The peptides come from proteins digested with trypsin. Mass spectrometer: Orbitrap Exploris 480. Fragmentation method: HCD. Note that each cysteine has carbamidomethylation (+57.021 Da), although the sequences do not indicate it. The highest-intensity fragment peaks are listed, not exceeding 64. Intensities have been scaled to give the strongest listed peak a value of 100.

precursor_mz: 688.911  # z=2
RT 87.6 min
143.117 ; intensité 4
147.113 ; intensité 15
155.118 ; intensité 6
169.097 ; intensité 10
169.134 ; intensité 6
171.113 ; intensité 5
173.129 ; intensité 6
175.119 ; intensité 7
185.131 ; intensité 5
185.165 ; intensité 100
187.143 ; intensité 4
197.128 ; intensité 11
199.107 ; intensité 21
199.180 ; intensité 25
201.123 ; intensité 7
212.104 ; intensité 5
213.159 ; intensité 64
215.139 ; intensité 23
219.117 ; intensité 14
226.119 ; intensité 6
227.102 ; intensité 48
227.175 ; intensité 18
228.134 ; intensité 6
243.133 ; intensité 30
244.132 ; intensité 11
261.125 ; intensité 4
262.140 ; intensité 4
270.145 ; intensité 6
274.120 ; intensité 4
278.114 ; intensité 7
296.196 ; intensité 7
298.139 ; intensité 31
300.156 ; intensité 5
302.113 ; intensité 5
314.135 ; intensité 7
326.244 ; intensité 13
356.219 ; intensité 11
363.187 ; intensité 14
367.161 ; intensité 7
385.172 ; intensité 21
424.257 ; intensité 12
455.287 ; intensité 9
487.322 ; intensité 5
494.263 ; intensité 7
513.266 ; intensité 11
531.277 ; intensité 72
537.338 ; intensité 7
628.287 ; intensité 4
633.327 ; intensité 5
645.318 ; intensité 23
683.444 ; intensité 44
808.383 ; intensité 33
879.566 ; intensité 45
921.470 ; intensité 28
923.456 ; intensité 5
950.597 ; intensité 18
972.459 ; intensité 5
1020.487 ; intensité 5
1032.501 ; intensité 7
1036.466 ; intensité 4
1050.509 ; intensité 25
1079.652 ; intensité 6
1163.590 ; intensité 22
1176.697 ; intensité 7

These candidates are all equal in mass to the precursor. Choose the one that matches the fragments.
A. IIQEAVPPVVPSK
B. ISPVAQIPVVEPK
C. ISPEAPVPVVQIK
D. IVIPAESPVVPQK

(C)
For the b and y ions, the match counts are 2 for A, 4 for B, 8 for C and 3 for D.

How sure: 99%
Explained peaks:
- 147.113: y1+
- 173.129: a2+
- 201.123: b2+
- 487.322: y4+
- 683.444: y6+
- 879.566: y8+
- 950.597: y9+
- 1079.652: y10+
- 1176.697: y11+
Apparently also in the isolation window: VILEIYNPATDK (2+), giving b2+ 213.159, y2+ 262.140, b3+ 326.244, y3+ 363.187, b4+ 455.287, y5+ 531.277, y6+ 645.318, y7+ 808.383, y8+ 921.470, y9+ 1050.509, y10+ 1163.590